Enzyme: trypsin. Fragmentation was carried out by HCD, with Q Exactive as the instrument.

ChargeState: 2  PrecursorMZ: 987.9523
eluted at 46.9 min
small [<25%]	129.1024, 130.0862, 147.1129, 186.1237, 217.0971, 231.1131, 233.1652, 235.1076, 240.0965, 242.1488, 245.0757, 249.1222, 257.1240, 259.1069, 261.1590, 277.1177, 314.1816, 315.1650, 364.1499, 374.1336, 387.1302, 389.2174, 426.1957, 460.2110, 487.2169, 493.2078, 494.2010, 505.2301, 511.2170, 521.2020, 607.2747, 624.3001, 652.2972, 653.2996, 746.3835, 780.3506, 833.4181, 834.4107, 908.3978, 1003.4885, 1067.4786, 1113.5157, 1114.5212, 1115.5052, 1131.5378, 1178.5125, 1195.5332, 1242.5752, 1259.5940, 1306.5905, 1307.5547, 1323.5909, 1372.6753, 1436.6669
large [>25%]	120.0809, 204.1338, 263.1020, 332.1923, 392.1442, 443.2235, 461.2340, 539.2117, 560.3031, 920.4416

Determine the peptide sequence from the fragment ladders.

Neutral precursor mass: 1973.890 Da, from m/z 987.9523 at charge 2+.

The y series is read from the C-terminus and starts from water plus a proton (19.018):
y1 147.1129: +128.0951 = K
y2 204.1338: +57.0209 = G
y3 332.1923: +128.0585 = Q
y4 461.2340: +129.0417 = E
y5 560.3031: +99.0691 = V
y6 746.3835: +186.0804 = W
y7 833.4181: +87.0346 = S
y8 920.4416: +87.0235 = S
y9 1067.4786: +147.0370 = M(+15.99)
y10 1195.5332: +128.0546 = Q
y11 1323.5909: +128.0577 = Q
y12 1436.6669: +113.0760 = L/I
Between the last y ion and the whole peptide (MH+): 538.23 = an unresolved gap

b ladder as read from the N-terminus, with a proton (1.007) as the base:
b2 263.1020: +262.0947 = a gap consistent with D + F, or M + M
b3 392.1442: +129.0422 = E
b4 539.2117: +147.0675 = F
b5 652.2972: +113.0855 = L/I
b6 780.3506: +128.0534 = Q
b7 908.3978: +128.0472 = Q

From these steps alone: {262.0947}EFLQQM[Oxidation]SSWVEQGK. Mass does not tell L from I, so L stands for either.

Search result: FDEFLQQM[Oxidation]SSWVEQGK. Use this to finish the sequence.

FD weighs 262.095, for the gap of 262.0947.
Total: 1973.883 Da calculated, 1973.890 Da from the precursor.

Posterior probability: 99%
Fragment assignments:
b3	392.14
b2	263.10
y4	461.23
y2	204.13
imm. F	120.08
y5	560.30
y4-H2O	443.22
y3	332.19
b4	539.21
y8	920.44
int. DE	245.08
y3-NH3	315.17
y3-H2O	314.18
a2	235.11
y6	746.38
y7	833.42
int. EF	277.12
int. DEFL	505.23
y9	1067.48
y1-H2O	129.10
int. FL-CO	233.17
y11-H2O++	653.30
a4	511.22
y11	1323.59
y10	1195.53
y11-NH3	1306.59
b5	652.30
int. LQ	242.15
b3-H2O	374.13
y10-NH3	1178.51
int. FL	261.16
y10-CH4SO	1131.54
a5	624.30
y11-CH4SO	1259.59
y2-H2O	186.12
y12	1436.67
int. EF-CO	249.12
int. FLQ	389.22
y12-CH4SO	1372.68
b6	780.35
a3	364.15
y1	147.11
int. QQ	257.12
int. EF-H2O	259.11
b7	908.40
b4-H2O	521.20
y1-NH3	130.09